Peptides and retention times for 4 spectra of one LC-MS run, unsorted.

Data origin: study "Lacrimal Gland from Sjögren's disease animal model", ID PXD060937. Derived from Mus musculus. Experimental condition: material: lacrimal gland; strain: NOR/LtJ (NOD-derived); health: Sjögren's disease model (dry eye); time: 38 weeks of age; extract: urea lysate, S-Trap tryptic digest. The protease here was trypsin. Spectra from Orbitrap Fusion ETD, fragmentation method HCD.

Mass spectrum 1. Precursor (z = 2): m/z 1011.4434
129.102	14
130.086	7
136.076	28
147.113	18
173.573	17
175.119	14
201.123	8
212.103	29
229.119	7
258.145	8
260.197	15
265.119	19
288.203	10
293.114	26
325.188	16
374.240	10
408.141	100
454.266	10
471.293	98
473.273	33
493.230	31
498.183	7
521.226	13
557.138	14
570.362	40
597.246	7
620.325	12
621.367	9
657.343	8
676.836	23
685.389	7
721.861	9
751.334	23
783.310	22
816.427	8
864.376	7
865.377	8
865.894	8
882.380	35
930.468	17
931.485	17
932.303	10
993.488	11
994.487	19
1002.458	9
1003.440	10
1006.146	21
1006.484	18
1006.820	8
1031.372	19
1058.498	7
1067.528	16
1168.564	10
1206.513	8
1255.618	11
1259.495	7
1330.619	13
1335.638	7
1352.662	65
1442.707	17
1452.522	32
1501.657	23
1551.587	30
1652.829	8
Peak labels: 147.11 is y1; 260.20 is y2; 374.24 is y3; 471.29 is y4; 570.36 is y5; 685.39 is y6; 816.43 is y7; 930.47 is y8; 1067.53 is y9; 1168.56 is y10; 1255.62 is y11; 1352.66 is y12; 676.84 is y12++; 1501.66 is y13; 751.33 is y13++; 293.11 is b2; 408.14 is b3; 521.23 is b4; 1452.52 is b12; 1551.59 is b13; 129.10 is y1-H2O; 130.09 is y1-NH3; 454.27 is y4-NH3; 1335.64 is y12-NH3; 265.12 is a2; 493.23 is a4; 201.12 is internal DI-CO; 212.10 is internal PN; 229.12 is internal DI; 325.19 is internal PNI; 136.08 is Imm-Y
Peptide: YEDIC[+45.9877]PSTHNMDVPNIK
Conf.: 0.99
Recorded at 59.4 min

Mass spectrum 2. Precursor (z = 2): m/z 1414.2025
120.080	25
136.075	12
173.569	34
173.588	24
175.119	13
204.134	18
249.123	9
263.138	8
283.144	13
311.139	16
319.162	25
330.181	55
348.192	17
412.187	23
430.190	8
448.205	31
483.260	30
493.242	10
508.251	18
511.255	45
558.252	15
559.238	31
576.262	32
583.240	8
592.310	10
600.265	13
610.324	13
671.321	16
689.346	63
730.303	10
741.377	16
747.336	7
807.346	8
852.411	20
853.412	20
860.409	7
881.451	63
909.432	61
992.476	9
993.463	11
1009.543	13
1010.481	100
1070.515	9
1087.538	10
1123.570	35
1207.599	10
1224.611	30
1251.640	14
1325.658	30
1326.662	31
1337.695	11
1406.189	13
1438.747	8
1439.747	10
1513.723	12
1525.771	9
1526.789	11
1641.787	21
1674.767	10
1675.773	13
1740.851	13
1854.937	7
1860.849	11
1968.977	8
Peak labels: 175.12 is y1; 508.25 is y4; 671.32 is y5; 881.45 is y7; 1009.54 is y8; 1251.64 is y10; 1513.72 is y12; 1641.79 is y13; 1740.85 is y14; 600.27 is b6; 747.34 is b7; 860.41 is b8; 1087.54 is b10; 583.24 is b6-NH3; 730.30 is b7-NH3; 1070.52 is b10-NH3; 592.31 is internal PLYFA; 120.08 is Imm-F; 136.08 is Imm-Y
Peptide: GDLENAFLNLVQC[+45.9877]IQNKPLYFADR
Conf.: 0.99
Probable second peptide in the scan: VTFYVNENGQC[+45.9877]SLTTITGYLQEDGK [z=2] - 204.13 is y2; 319.16 is y3; 348.19 is b3; 448.21 is y4; 511.26 is b4; 576.26 is y5; 610.32 is b5; 689.35 is y6; 852.41 is y7; 853.41 is b7; 909.43 is y8; 1010.48 is y9; 1224.61 is y11; 1325.66 is y12; 1438.75 is y13; 1525.77 is y14; 1674.77 is y15
Recorded at 109.5 min

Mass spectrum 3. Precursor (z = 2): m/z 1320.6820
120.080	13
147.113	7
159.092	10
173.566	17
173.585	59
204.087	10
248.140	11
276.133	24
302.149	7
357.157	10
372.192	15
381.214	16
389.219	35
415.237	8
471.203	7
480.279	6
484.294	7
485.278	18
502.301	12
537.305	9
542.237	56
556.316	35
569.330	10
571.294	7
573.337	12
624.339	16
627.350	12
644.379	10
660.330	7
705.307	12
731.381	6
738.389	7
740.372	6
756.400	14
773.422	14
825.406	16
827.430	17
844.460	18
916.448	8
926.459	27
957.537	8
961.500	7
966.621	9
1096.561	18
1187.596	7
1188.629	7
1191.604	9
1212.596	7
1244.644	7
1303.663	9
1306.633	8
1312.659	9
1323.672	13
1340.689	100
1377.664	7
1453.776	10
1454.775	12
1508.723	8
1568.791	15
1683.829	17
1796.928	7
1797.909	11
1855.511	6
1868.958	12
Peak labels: 147.11 is y1; 381.21 is y3; 480.28 is y4; 537.31 is y5; 624.34 is y6; 738.39 is y7; 825.41 is y8; 926.46 is y9; 1096.56 is y11; 1340.69 is y13; 1453.78 is y14; 1568.79 is y15; 1683.83 is y16; 1796.93 is y17; 276.13 is b2; 389.22 is b3; 502.30 is b4; 573.34 is b5; 644.38 is b6; 773.42 is b7; 844.46 is b8; 957.54 is b9; 1187.60 is b11; 1323.67 is y13-NH3; 372.19 is b3-NH3; 484.29 is b4-H2O; 485.28 is b4-NH3; 556.32 is b5-NH3; 627.35 is b6-NH3; 756.40 is b7-NH3; 827.43 is b8-NH3; 248.14 is a2; 302.15 is internal PFG; 415.24 is internal IPFG; 120.08 is Imm-F; 1454.78 is y14 isotope
Peptide: QFLLAAEAIDDIPFGITSNSGVFSK
Conf.: 0.99
Recorded at 114.8 min

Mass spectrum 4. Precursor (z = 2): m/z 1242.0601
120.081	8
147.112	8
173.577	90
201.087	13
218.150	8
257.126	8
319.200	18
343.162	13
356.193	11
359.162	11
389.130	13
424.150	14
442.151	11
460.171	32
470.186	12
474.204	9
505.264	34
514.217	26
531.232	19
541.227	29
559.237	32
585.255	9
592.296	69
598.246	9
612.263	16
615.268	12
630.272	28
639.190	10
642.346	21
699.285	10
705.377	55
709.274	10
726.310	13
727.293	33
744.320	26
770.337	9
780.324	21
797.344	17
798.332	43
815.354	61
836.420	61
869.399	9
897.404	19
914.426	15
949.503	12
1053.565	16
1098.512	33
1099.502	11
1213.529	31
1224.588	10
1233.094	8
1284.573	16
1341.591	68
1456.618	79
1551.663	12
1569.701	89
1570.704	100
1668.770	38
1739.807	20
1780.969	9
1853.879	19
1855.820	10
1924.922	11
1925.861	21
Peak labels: 147.11 is y1; 218.15 is y2; 319.20 is y3; 505.26 is y5; 592.30 is y6; 705.38 is y7; 836.42 is y8; 949.50 is y9; 1098.51 is y10; 1213.53 is y11; 1284.57 is y12; 1341.59 is y13; 1456.62 is y14; 1569.70 is y15; 1668.77 is y16; 1739.81 is y17; 201.09 is b2; 460.17 is b5; 559.24 is b6; 630.27 is b7; 744.32 is b8; 815.35 is b9; 914.43 is b10; 442.15 is b5-H2O; 541.23 is b6-H2O; 612.26 is b7-H2O; 726.31 is b8-H2O; 727.29 is b8-NH3; 797.34 is b9-H2O; 798.33 is b9-NH3; 897.40 is b10-NH3; 257.13 is internal ANA; 356.19 is internal VANA; 389.13 is internal EGSD; 1570.70 is y15 isotope
Peptide: AEGSDVANAVLDGADC[+45.9877]IMLSGETAK
Conf.: 0.99
Recorded at 95.8 min